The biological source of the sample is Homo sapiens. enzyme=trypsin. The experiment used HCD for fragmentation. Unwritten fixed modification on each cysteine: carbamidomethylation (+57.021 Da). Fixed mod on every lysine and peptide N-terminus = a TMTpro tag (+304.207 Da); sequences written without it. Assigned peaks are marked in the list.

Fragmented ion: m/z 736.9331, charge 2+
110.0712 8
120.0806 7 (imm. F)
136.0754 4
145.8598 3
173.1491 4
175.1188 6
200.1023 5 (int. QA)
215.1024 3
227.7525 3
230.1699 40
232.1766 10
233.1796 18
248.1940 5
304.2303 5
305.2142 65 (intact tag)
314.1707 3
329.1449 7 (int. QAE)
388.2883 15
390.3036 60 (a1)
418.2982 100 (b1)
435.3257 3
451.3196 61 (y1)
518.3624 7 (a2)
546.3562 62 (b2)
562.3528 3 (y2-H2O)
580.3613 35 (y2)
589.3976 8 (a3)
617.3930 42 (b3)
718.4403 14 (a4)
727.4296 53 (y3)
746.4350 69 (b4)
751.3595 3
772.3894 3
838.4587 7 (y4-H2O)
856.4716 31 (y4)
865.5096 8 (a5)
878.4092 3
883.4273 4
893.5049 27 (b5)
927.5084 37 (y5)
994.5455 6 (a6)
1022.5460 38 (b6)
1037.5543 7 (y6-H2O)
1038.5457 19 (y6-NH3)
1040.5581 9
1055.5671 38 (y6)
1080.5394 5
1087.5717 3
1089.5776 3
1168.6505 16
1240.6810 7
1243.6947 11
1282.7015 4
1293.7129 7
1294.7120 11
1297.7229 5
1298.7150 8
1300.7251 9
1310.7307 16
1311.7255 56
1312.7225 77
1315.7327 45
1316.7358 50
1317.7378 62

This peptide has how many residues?
Residues: 7.

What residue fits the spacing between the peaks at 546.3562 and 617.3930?
The spacing comes out at 71.0368. That corresponds to alanine (A), residue mass 71.0371.

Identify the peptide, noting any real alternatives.
IQAEFEK
Assignment confidence: confident, 99%
Close rivals: none close

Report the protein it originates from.
Splicing factor 3A subunit 3 (SF3A3, Q12874), residues 213 to 219.

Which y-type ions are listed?
y1, y2, y3, y4, y5 and y6.